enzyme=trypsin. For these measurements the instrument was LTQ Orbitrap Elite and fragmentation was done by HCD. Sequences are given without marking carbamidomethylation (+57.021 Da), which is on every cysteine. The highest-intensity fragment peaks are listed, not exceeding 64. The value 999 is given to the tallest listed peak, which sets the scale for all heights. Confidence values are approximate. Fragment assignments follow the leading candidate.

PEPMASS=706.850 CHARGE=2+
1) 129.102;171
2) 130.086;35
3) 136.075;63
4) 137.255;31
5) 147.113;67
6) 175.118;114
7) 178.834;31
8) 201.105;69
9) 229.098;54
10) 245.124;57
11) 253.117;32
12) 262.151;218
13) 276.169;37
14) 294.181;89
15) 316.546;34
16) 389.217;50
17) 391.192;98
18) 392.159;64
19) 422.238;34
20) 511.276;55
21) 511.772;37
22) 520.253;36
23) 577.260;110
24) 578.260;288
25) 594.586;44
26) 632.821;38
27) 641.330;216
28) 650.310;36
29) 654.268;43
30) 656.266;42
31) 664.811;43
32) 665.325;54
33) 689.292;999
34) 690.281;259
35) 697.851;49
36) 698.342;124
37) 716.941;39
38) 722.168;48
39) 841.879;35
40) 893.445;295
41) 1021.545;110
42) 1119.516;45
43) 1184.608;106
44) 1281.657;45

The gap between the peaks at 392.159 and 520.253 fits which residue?
Between the peaks lies a gap of 128.094, matching lysine (K), for which the residue mass is 128.095.

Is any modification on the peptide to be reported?
No.

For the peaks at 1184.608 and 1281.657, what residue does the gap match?
The spacing of 97.049 matches proline (P), whose residue mass is 97.053.

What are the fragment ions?
- 147.11: y1
- 294.18: y2
- 422.24: y4
- 893.45: y9
- 1021.55: y10
- 511.28: y10²⁺
- 1184.61: y11
- 1281.66: y12
- 641.33: y12²⁺
- 229.10: b2
- 392.16: b3
- 520.25: b4
- 1119.52: b11
- 129.10: y1-H2O
- 130.09: y1-NH3
- 276.17: y2-H2O
- 632.82: y12-NH3²⁺
- 201.11: a2
- 697.85: precursor-H2O²⁺
- 698.34: precursor-NH3²⁺
- 389.22: PYK internal
- 136.08: Y immonium

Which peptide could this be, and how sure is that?
MPYKGSVNNGAFK [very strong, 99%]

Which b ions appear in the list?
b2, b3, b4 and b11.

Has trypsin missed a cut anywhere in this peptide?
Yes; the enzyme missed 1, after K4.

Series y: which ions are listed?
y1, y2, y4, y9, y10, y11 and y12.

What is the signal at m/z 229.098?
The peak at m/z 229.098 is the ion b2, which here means the first 2 residues (MP), charge 1+.